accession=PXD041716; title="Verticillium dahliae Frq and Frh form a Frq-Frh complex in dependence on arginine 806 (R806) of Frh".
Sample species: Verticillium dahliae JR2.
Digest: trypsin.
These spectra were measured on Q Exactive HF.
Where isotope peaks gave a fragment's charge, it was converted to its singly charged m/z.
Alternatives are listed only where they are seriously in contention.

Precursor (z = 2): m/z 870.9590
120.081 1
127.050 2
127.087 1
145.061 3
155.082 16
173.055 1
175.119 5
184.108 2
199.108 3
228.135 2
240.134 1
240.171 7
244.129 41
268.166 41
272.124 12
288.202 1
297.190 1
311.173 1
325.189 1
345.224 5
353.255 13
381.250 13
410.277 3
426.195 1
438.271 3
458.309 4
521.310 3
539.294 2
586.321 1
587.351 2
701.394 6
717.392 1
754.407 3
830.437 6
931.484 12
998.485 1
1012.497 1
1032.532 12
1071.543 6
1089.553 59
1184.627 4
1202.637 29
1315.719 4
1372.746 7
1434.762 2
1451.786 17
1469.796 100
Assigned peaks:
  175.119 y1 +R
  288.202 y2 +I
  345.224 y3 +G
  458.309 y4 +L
  587.351 y5 +E
  701.394 y6 +N
  830.437 y7 +E
  931.484 y8 +T
  1032.532 y9 +T
  1089.553 y10 +G
  1202.637 y11 +L
  1315.719 y12 +L
  1372.746 y13 +G
  1469.796 y14 +P
  173.055 b1 +[Carbamidomethyl]-D
  272.124 b2 +V
  426.195 b4 +PG
  1071.543 y10-H2O
  1184.627 y11-H2O
  1451.786 y14-H2O
  145.061 a1
  244.129 a2
  127.087 PG-CO internal
  155.082 PG internal
  268.166 PGL internal
  381.250 PGLL internal
  438.271 PGLLG internal
Sequence: [Carbamidomethyl]-DVPGLLGTTENELGIR
Posterior probability: 85%
Mods: carbamidomethylation on the N-terminus | Formula: C74H125N21O27 | Calculated monoisotopic mass: 1739.9054 Da | Matched intensity: 89% | Cleavages seen: 15 of 15 | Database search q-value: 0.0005 | Stretches of unproven order: none